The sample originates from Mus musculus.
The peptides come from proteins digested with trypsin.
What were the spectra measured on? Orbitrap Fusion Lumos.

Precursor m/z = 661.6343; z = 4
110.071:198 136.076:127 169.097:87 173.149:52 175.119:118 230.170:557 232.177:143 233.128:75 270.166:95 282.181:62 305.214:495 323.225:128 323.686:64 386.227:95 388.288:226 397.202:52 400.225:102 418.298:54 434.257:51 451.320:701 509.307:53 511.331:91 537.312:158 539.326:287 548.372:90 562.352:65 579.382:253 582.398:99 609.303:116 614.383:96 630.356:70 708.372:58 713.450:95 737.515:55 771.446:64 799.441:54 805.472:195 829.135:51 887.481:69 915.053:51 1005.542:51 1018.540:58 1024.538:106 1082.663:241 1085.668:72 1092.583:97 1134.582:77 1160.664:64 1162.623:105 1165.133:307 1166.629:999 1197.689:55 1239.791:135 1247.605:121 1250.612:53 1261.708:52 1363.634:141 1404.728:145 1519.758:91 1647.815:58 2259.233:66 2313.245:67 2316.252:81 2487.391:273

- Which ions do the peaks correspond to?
  451.320 (y1), 1239.791 (y5), 737.515 (b1), 1160.664 (b4), 1404.728 (b6), 1519.758 (b7), 1647.815 (b8), 136.076 (imm. Y), 305.214 (tag ion)

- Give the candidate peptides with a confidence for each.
  (tmtpro)-K(tmtpro)YMEEN(deam)DQLK(tmtpro)K(tmtpro) (secure)

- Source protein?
  B-cell receptor-associated protein 31 (Bcap31, Q61335), residues 149 to 159.